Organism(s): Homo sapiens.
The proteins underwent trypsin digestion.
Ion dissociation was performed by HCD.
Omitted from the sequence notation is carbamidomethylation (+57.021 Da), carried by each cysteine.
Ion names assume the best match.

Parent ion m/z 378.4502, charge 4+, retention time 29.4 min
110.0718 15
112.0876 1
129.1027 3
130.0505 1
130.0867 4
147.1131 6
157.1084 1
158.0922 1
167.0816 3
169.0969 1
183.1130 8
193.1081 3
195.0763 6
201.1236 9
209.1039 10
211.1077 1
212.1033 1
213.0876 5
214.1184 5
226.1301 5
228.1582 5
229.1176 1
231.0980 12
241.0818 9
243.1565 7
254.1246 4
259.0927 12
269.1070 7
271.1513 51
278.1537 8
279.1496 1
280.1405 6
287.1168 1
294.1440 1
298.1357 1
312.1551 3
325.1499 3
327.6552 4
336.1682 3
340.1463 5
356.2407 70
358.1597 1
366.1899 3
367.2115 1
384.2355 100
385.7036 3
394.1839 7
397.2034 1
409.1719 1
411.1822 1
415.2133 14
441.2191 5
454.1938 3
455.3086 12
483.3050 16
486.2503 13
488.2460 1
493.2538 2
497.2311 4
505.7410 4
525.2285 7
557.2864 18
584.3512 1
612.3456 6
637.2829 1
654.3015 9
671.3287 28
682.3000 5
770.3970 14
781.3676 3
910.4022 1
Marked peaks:
y1 +K	147.1131
y2 +M	278.1537
y3 +H	415.2133
y4 +A	486.2503
y5 +A	557.2864
y5++	279.1496
y6 +N	671.3287
y6++	336.1682
y7 +V	770.3970
y7++	385.7036
b2 +RN	271.1513
b3 +L	384.2355
b4 +V	483.3050
b5 +E	612.3456
y1-H2O	129.1027
y1-NH3	130.0867
y3-H2O	397.2034
y6-NH3	654.3015
y6-NH3++	327.6552
y8-H2O++	441.2191
y9-H2O++	505.7410
b2-NH3	254.1246
b3-NH3	367.2115
a2	243.1565
a3	356.2407
a4	455.3086
a5	584.3512
internal VE-CO	201.1236
internal AH	209.1039
internal VE-H2O	211.1077
internal VN	214.1184
internal VE	229.1176
internal EE-CO	231.0980
internal EE-H2O	241.0818
internal EE	259.0927
internal HM	269.1070
internal AAH	280.1405
internal AHM	340.1463
internal VEE	358.1597
internal NAAH	394.1839
internal AAHM	411.1822
imm. H	110.0718
imm. R-NH3	112.0876
Proposed sequence: RNLVEEVNAAHMK
Estimated confidence: 99%
Other possibilities: none
Modifications: none | Calculated monoisotopic mass: 1509.7722 Da | Error: -0.3 ppm | Share of listed intensity explained: 86% | Cleavages seen: 11 of 12 | From protein: P2X purinoceptor 1 (P2RX1, P51575) | Protein's organism: Homo sapiens | Stretches of unproven order: R1-N2